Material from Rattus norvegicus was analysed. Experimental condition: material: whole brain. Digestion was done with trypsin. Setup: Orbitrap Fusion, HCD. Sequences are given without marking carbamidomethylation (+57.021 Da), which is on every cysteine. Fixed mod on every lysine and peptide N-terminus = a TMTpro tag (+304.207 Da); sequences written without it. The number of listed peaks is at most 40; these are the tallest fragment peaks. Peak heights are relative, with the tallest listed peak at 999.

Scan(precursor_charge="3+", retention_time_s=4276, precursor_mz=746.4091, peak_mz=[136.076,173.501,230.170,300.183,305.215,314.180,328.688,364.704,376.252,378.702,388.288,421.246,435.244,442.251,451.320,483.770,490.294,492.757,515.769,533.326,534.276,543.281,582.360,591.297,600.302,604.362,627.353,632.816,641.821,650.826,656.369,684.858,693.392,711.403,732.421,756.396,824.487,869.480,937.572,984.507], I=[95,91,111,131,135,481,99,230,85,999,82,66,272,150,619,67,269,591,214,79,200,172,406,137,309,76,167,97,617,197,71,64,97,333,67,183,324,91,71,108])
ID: ANHEIDTNTLLEMK
Assignment confidence: 0.99
Chemical formula: C84[13C]14H163N21[15N]4O31S; Calculated mass: 2236.2019 Da; Precursor mass error: +1.6 ppm; Cleavages seen: 13 of 13; Source protein: Double zinc ribbon and ankyrin repeat-containing protein 1 (Dzank1, D4A039); Species: Rattus norvegicus; Measured neutral mass: 2236.205 Da
Interpreted peaks:
305.215	cleaved tag
314.180	b3^2
376.252	b1
378.702	b4^2
435.244	b5^2
451.320	y1
490.294	b2
492.757	b6^2
534.276	b7-H2O^2
543.281	b7^2
582.360	y2
591.297	b8-H2O^2
600.302	b8^2
627.353	b3
641.821	b9-H2O^2
650.826	b9^2
693.392	y3-H2O
711.403	y3
756.396	b4
824.487	y4
869.480	b5
937.572	y5
984.507	b6